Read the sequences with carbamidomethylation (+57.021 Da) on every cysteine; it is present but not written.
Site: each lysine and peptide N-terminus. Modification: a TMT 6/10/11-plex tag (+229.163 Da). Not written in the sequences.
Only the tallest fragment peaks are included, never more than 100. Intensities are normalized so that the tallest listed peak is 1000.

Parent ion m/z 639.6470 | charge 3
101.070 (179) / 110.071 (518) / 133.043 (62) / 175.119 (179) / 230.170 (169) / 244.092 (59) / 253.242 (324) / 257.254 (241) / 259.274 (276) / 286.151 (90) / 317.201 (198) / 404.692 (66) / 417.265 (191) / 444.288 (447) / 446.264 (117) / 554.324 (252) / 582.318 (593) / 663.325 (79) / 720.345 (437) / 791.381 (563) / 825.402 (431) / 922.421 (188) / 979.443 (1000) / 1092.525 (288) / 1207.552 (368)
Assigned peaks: imm(Q) = 101.070, imm(H) = 110.071, imm(C(cam)) = 133.043, y1 = 175.119, whole tag = 230.170, QD internal = 244.092, y2-NH3 = 286.151, b1 = 317.201, b5-NH3²⁺ = 404.692, a2 = 417.265, a3 = 554.324, b3 = 582.318, y5 = 663.325, y6 = 720.345, y7 = 791.381, b5 = 825.402, y8 = 922.421, y9 = 979.443, y10 = 1092.525, y11 = 1207.552
Best match: SQHQDLGMAGSCLQR
Confidence: confident, 99%
Not ruled out: n/a
PTMs: only the fixed ones
Elemental formula: C74[13C]4H130N25[15N]O26S2
Share of listed intensity explained: 81%
Source protein: Collagen, type IV, alpha (MGAL_10B042321, A0A8B6CLB1)

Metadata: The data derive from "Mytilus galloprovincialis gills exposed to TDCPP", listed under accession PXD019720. The sample originates from Mytilus galloprovincialis. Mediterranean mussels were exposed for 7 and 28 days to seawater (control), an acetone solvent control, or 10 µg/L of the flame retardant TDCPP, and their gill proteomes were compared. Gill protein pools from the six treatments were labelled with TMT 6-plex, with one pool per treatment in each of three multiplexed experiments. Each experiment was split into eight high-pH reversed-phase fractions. Sample conditions: run type: fraction series; material: gills; mixed conditions: control, solvent control (acetone) and TDCPP 10 µg/L at 7 and 28 days; extract: high pH reversed-phase peptide fraction; fraction: fraction 6. Enzymatic digestion was performed using trypsin. Measurements were performed with LTQ Orbitrap Elite as the instrument.